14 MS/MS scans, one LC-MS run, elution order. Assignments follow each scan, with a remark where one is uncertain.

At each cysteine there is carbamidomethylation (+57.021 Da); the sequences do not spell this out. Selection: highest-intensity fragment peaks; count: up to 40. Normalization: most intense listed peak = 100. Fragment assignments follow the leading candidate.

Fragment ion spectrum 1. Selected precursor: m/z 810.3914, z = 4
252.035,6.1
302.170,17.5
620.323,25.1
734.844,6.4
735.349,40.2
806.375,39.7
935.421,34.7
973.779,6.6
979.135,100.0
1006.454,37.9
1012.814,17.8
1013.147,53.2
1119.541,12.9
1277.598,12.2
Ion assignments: 620.32 y(5), 735.35 y(6), 806.38 y(7), 935.42 y(8), 1006.45 y(9), 1119.54 y(10), 1277.60 y(12), 979.14 y(26)+++, 1012.81 y(27)+++, 302.17 b(3), 1013.15 y(27)+++ 13C
Proposed peptide: SITPLANRPHDHSHCVHSALAEADALCTR with an M+2 precursor, probable
Backbone bonds with an ion: 9 of 28
Order not fixed by the main ion series: S1-I2, P4-H17, S18-A19, A25-R29

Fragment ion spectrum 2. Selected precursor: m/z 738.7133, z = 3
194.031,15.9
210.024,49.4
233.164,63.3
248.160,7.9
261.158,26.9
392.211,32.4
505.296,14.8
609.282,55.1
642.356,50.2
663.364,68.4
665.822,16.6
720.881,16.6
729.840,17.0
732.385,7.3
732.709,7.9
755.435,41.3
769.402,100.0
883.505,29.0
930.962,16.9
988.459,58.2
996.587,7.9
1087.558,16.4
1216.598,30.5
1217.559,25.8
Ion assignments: 392.21 y(4), 505.30 y(5), 642.36 y(6), 755.44 y(7), 883.51 y(8), 996.59 y(9), 1217.56 b(10), 609.28 b(10)++, 665.82 b(11)++, 729.84 b(12)++, 732.39 precursor-H2O+++, 732.71 precursor-NH3+++
Proposed peptide: CKRQDLTGEEIQLHLSTGK with an M+1 precursor, favoured; or CKRQDLASEEIQLHLSTGK with an M+1 precursor, outside chance
The evidence is split between these peptides.

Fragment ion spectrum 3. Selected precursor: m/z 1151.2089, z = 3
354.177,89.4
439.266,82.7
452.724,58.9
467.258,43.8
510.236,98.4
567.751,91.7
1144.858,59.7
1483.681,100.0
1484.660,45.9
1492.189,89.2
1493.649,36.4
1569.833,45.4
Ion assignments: 452.72 y(7)++, 510.24 y(8)++, 567.75 y(9)++, 1492.19 y(25)++, 354.18 b(5), 467.26 b(6), 1483.68 y(25)-NH3++, 439.27 a(6), 1144.86 precursor-NH3+++
Proposed peptide: AGPAGIPTQTAFSQSTRWETLDDDRENGCIR with an M+2 precursor, uncertain

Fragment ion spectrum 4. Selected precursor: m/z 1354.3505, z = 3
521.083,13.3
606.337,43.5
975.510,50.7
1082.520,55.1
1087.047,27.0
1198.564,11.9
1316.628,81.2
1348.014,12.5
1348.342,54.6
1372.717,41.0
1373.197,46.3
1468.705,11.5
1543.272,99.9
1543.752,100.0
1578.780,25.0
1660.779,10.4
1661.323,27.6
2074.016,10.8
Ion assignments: 606.34 y(5), 1082.52 y(9), 1316.63 y(11), 1198.56 y(22)++, 1543.27 y(29)++, 1578.78 y(30)++, 975.51 b(8), 1087.05 b(21)++, 1372.72 b(26)++, 1661.32 b(31)-H2O++, 1348.01 precursor-H2O+++, 1348.34 precursor-NH3+++
Proposed peptide: KLLEEQYAPSLVVGHHADGGAPVVFEPHPTYDNLFGR with an M+1 precursor, uncertain

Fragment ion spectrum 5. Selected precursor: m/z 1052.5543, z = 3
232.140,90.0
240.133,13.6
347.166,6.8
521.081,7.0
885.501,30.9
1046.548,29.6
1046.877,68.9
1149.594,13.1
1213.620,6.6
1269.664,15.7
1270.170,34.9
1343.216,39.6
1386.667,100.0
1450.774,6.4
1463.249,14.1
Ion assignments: 232.14 y(2), 347.17 y(3), 1046.55 y(9), 1386.67 y(12), 1269.66 y(23)++, 1343.22 y(24)++, 885.50 b(16)++, 240.13 b(2)-H2O, 1046.88 precursor-NH3+++, 1270.17 y(23)++ 13C
Proposed peptide: EKNVFLQLNADKIAGKPENIVENMIN[+0.9840]GR, uncertain

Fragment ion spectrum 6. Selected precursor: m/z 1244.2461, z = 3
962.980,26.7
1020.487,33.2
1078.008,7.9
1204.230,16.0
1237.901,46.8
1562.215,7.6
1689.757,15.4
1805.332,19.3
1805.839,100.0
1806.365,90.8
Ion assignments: 962.98 y(17)++, 1020.49 y(18)++, 1078.01 y(19)++, 1689.76 b(16), 1237.90 precursor-NH3+++
Proposed peptide: MRELALQSANGSNSDDDRASMQQEFTALSGELTR with an M+2 precursor, uncertain; or MRELALQSAN[+0.9840]GSNSDDDRASMQQEFTALSGELTR with an M+1 precursor, outside chance
The 1 Da shift has two readings: isotope or deamidation.

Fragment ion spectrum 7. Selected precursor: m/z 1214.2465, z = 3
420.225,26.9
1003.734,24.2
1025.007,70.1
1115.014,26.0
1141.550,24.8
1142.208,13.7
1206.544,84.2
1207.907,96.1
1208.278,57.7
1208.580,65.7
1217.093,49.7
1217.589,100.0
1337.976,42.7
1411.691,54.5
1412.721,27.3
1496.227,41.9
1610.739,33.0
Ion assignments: 420.23 y(4), 1411.69 y(12), 1025.01 y(19)++, 1217.09 y(23)++, 1141.55 y(32)+++, 1206.54 b(11), 1208.58 y(23)-NH3++, 1207.91 precursor-NH3+++, 1217.59 y(23)++ 13C
Proposed peptide: TDKSAFSFQGHPEASPGPTDVAPLFDRFTDAMAK with an M+2 precursor, uncertain

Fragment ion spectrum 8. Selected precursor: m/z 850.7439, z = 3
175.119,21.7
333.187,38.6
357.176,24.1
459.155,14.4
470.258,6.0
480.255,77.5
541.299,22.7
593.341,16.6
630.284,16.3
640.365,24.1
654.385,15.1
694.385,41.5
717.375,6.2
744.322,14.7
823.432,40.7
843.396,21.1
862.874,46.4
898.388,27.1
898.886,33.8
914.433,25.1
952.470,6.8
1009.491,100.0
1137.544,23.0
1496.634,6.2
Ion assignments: 175.12 y(1), 333.19 y(3), 480.26 y(4), 593.34 y(5), 694.39 y(6), 823.43 y(7), 952.47 y(8), 1009.49 y(9), 1137.54 y(10), 1496.63 y(13), 862.87 y(15)++, 898.39 y(16)++, 357.18 b(4), 470.26 b(5), 541.30 b(6), 654.39 b(7), 459.16 int PMDD, 898.89 y(16)++ 13C
Proposed peptide: LADGIALVAPMDDEQGEETIFSAR with an M+2 precursor, secure
Backbone bonds with an ion: 16 of 23
Order not fixed by the main ion series: L1-G4, P10-M11, D12-E14, S22-A23

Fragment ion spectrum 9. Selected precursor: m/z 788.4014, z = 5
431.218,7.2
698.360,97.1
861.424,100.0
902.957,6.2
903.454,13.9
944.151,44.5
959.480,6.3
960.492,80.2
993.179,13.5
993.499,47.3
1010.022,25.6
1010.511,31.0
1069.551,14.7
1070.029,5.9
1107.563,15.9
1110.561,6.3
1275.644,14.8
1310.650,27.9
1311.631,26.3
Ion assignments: 902.96 y(15)++, 959.48 y(16)++, 1010.02 y(17)++, 1310.65 y(23)++, 944.15 y(25)+++, 993.18 y(26)+++, 698.36 b(6), 861.42 b(7), 431.22 b(7)++, 960.49 b(8), 1107.56 b(9), 903.45 b(16)++, 1010.51 b(18)++
Proposed peptide: HYLGLNYVFPIASDQSLTLDFNGYKSDINNKYVK with an M+1 precursor, probable
Backbone bonds with an ion: 9 of 33
Order not fixed by the main ion series: H1-N6, P10-I11, A12-S16, D20-K34

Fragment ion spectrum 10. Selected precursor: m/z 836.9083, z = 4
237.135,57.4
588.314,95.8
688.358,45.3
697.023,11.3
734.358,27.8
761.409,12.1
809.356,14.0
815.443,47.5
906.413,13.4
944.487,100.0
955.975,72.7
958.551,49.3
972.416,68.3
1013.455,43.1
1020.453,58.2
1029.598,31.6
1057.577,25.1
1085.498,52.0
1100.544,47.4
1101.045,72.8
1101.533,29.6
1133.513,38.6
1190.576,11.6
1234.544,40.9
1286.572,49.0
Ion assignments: 906.41 y(8), 1020.45 y(9), 1190.58 y(11), 237.14 b(2), 761.41 b(13)++
Proposed peptide: VHPTELPHLQQQLM[+15.9949]DELEGLNASDESIER, uncertain; or VHPTELPHLQQQLMEELEGLNASDESIER with an M+2 precursor, outside chance; or VHPTELPHLQQQLMEEIEGLNASDESIER with an M+2 precursor, outside chance

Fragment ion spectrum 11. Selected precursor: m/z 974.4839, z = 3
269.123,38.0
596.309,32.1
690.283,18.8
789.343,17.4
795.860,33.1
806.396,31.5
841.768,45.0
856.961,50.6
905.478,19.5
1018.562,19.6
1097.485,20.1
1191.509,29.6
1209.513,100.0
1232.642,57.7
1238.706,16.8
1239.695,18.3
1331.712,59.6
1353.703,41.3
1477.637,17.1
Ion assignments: 806.40 y(7), 905.48 y(8), 1018.56 y(9), 1232.64 y(11), 1331.71 y(12), 856.96 y(16)++, 690.28 b(7), 789.34 b(8), 1209.51 b(12), 1477.64 b(15), 795.86 b(16)++, 1191.51 b(12)-H2O, 269.12 int PGN
Proposed peptide: Q[-17.0265]ATDPGHVSTTMPGNIVDVLVKEGDMVK, outside chance

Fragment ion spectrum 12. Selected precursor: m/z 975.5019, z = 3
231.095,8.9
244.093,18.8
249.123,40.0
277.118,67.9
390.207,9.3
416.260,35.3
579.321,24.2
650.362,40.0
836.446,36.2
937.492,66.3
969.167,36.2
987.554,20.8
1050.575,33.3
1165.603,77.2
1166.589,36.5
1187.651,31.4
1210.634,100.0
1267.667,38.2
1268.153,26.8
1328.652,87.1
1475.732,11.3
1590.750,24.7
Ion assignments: 416.26 y(3), 987.55 y(8), 1187.65 y(10), 1210.63 y(20)++, 1268.15 y(21)++, 277.12 b(2), 390.21 b(3), 249.12 a(2)
Proposed peptide: EFIN[+0.9840]PEIDKLMYDKSIESLEILQR, favoured; or EFINPEIDKLMYDKSIESLEILQR with an M+1 precursor, outside chance
The 1 Da shift has two readings: isotope or deamidation.

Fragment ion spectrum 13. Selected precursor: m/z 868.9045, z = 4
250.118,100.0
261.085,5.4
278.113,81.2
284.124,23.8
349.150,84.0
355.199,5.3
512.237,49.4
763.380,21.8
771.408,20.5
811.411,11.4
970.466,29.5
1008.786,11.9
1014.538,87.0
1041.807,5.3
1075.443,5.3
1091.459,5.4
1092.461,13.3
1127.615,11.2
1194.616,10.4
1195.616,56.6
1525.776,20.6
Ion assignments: 771.41 y(6), 1014.54 y(9), 1127.62 y(10), 1525.78 y(14), 763.38 y(14)++, 970.47 y(17)++, 278.11 b(2), 349.15 b(3), 811.41 y(15)-H2O++, 261.09 b(2)-NH3, 250.12 a(2), 512.24 int PDDAI
Proposed peptide: NYAVDFDGDGHINIWNNPDDAIGSVASYFKR with an M+2 precursor, uncertain; or NYAVDFDGDGHIN[+0.9840]IWNNPDDAIGSVASYFKR with an M+1 precursor, outside chance
The 1 Da shift has two readings: isotope or deamidation.

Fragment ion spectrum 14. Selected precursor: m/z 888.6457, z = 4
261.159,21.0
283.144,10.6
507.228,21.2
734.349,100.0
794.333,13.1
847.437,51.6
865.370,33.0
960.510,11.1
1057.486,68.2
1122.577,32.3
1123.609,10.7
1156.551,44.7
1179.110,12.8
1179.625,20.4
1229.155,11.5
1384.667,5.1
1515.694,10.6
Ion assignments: 734.35 y(6), 847.44 y(7), 960.51 y(8)
Proposed peptide: SGGFHFDYDEDSGKWVCEKSEELLGEMLER with an M+2 precursor, uncertain

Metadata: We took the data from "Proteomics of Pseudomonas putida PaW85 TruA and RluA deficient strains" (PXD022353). Sampled organism(s): Pseudomonas putida KT2440. Conditions of this sample: strain: PaW85 (KT2440 isogenic); material: whole cells; genotype: wild type; medium: M9 glucose + casamino acids; time: mid-log phase. Digest: trypsin. Data were collected on LTQ Orbitrap XL.